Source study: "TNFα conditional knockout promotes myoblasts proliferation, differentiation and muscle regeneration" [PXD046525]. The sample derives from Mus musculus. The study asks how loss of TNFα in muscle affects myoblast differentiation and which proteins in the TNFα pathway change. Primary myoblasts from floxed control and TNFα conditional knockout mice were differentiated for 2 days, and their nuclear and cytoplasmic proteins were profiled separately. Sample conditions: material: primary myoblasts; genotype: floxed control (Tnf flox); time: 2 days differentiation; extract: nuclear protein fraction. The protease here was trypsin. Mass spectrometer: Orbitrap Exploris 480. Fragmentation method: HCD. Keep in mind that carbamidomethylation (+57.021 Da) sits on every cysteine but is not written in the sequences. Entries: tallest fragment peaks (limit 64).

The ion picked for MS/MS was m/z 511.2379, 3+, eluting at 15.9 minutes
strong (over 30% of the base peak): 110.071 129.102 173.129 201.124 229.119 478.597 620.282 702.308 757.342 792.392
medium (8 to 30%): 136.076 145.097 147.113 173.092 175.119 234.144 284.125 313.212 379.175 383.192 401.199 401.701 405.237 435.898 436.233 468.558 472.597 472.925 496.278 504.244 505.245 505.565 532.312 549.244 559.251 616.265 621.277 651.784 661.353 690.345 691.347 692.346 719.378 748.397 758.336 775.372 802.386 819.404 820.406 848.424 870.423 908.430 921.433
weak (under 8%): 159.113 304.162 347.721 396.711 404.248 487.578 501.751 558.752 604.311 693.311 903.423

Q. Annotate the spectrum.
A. 110.071 (imm(H)) | 175.119 (y1) | 379.175 (y6^2) | 505.565 (precursor-17^3) | 549.244 (y4) | 558.752 (y9^2) | 559.251 (y9^2 13C) | 616.265 (y10^2) | 620.282 (y5) | 651.784 (y11^2) | 702.308 (y12^2) | 757.342 (y6) | 758.336 (b7-17) | 775.372 (b7) | 870.423 (y7)

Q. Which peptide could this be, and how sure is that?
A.
1. KTAN[Deamidated]DMIHAENMR, 98%